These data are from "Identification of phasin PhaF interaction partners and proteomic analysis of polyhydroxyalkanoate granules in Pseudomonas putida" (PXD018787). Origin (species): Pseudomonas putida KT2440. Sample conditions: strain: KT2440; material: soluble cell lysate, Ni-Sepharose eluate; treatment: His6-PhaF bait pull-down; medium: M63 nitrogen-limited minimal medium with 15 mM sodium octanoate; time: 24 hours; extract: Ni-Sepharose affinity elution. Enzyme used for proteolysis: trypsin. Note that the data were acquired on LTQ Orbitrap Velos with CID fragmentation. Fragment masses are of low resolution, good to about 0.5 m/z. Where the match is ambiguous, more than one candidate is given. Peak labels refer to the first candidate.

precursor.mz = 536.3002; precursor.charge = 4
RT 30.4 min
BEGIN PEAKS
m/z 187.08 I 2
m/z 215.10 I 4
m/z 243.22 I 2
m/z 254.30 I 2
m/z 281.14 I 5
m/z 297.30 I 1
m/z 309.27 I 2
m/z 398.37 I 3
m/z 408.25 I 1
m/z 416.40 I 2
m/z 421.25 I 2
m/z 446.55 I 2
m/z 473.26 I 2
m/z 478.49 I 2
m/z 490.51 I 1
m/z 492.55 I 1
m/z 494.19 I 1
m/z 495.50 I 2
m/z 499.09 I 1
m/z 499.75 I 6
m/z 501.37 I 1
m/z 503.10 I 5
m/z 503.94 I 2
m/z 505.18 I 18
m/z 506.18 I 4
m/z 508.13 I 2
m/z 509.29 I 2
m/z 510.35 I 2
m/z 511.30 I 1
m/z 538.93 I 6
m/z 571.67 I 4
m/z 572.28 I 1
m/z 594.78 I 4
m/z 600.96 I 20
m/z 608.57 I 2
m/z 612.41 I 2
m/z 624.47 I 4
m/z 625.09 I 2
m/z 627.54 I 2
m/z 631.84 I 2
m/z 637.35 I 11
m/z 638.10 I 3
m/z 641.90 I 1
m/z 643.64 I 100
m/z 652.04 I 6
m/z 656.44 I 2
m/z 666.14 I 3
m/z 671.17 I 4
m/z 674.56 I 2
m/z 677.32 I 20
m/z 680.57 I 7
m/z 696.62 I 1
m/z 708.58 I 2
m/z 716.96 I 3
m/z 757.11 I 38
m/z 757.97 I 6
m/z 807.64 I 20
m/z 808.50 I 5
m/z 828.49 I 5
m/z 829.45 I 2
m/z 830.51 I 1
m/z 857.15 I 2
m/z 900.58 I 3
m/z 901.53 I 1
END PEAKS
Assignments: 473.26 [y5+] | 608.57 [y12++] | 652.04 [y13++ +S] | 708.58 [y14++ +I] | 757.11 [y15++ +P] | 505.18 [y15+++] | 807.64 [y16++ +T] | 857.15 [y17++ +V] | 900.58 [y18++ +S] | 600.96 [y18+++] | 643.64 [y20+++ +GA] | 677.32 [y21+++ +T] | 215.10 [b2+ +LT] | 637.35 [b20+++] | 187.08 [a2+]
Best candidate: LTGASVTPISSRAAATK[Carbamidomethyl]PAASK (0.70)
Observed mass: 2141.172 Da